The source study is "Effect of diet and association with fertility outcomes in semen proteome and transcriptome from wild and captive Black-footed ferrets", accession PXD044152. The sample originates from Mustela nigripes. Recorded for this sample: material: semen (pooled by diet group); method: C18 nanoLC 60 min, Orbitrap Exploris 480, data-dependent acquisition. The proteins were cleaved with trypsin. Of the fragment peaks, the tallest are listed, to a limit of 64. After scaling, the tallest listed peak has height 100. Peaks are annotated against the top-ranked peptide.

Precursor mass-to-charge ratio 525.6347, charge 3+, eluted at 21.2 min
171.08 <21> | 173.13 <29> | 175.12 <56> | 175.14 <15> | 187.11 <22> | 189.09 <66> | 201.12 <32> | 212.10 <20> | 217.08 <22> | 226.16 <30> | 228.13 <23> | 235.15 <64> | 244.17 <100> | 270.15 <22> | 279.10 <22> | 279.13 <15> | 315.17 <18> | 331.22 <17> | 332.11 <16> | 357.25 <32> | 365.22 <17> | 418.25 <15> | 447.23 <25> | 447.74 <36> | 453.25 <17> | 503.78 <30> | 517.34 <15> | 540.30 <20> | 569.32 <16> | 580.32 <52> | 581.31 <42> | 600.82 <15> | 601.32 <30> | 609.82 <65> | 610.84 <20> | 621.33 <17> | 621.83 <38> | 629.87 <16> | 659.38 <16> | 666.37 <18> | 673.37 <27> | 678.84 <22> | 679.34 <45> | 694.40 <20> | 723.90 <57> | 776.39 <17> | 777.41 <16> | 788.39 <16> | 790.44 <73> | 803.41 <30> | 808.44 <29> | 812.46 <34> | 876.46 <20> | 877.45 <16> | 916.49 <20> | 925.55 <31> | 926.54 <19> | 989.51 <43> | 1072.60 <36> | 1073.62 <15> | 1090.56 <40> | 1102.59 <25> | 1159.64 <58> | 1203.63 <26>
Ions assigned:
- 244.17: y2
- 357.25: y3
- 812.46: y7
- 925.55: y8
- 1072.60: y9
- 1159.64: y10
- 580.32: y10 2+
- 629.87: y11 2+
- 673.37: y12 2+
- 723.90: y13 2+
- 503.78: b9 2+
- 609.82: b11 2+
- 666.37: b12 2+
- 226.16: y2-H2O
- 600.82: b11-H2O 2+
- 601.32: b11-NH3 2+
Putative IDs:
1. KTSVSFLSRPDLPK (confident, 99%)
PTMs: none; Precursor mass error: -0.3 ppm; Explained intensity: 33%; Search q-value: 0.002; Precursor neutral mass: 1573.882 Da; Residues the ladder does not order: S8-R9, P10-D11, P13-K14